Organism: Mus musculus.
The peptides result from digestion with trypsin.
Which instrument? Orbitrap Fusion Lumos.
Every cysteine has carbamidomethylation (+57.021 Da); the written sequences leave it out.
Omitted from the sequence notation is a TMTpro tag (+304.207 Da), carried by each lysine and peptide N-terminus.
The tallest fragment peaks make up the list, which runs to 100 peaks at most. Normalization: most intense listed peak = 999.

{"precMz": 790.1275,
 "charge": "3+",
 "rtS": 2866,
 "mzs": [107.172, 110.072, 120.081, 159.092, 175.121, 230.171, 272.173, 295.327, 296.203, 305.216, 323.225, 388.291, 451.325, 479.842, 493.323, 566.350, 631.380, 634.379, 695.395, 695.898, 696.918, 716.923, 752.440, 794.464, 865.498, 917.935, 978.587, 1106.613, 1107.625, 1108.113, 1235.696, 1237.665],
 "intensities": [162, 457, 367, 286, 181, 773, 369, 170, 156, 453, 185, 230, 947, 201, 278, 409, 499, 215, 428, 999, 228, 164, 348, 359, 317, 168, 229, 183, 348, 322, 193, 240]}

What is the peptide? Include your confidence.
1. KTFFEELAVEDK, secure

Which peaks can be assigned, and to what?
immonium F 120.081, tag ion 305.216, y1 451.325, b3 2+ 493.323, y2 566.350, b5 2+ 631.380, y3 695.395, b6 2+ 695.898, b7 2+ 752.440, y4 794.464, y5 865.498, y6 978.587, y7 1107.625

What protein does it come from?
ATP-binding cassette sub-family F member 1 (Abcf1, Q6P542), residues 39 to 50.

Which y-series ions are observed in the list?
y1, y2, y3, y4, y5, y6 and y7.